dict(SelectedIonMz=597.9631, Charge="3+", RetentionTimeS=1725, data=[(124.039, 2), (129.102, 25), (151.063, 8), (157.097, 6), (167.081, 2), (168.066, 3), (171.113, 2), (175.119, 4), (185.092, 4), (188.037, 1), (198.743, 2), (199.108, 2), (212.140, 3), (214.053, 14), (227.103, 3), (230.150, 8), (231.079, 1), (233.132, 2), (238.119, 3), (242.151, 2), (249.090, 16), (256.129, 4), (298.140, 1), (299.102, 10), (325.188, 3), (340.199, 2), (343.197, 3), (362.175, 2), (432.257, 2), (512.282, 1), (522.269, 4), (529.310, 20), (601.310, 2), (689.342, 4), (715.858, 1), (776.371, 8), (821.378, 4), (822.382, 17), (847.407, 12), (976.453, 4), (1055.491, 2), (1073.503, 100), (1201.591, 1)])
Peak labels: 175.119 -> y1 +R; 432.257 -> y4 +GSI; 529.310 -> y5 +P; 689.342 -> y6 +C[+57.0215]; 776.371 -> y7 +S; 847.407 -> y8 +A; 976.453 -> y9 +E; 1073.503 -> y10 +P; 1201.591 -> y11 +K; 601.310 -> y11++; 715.858 -> y14++ +GAT; 249.090 -> b2 +TM[+15.9949]; 362.175 -> b3 +L; 512.282 -> y5-NH3; 1055.491 -> y10-H2O; 185.092 -> b2-CH4SO; 231.079 -> b2-H2O; 171.113 -> int LG; 199.108 -> int PE-CO; 212.140 -> int TK-H2O; 227.103 -> int PE; 230.150 -> int TK; 242.151 -> int LGA; 298.140 -> int PEA; 343.197 -> int LGAT
Putative peptide: TM[+15.9949]LGATKPEASC[+57.0215]PGSIR
Conf.: 99%
Next best: nothing close
Elemental formula: C73H126N22O26S2 | Calculated mass: 1790.8655 Da | Precursor error: +1.1 ppm | Matched intensity: 65% | From protein: Nucleoside diphosphate kinase (Smp_092750, A0A3Q0KJ78) | Protein positions: 80-96 | Taxon: Schistosoma mansoni | Observed mass: 1790.867 Da | Residues whose order the peaks leave open: T1-M2, G4-T6, G14-I16

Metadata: The biological material was derived from Schistosoma mansoni. The study maps the proteins of the esophagus and gut of adult Schistosoma mansoni to find vaccine candidates targeted by protective immunity. Dissected esophageal fragments and male heads were compared by shotgun proteomics with the posterior third of the male body, used as a reference proteome for relative quantification. Sample conditions: material: esophageal fragment; time: adult, 45 days after mouse infection. The peptides come from proteins digested with trypsin.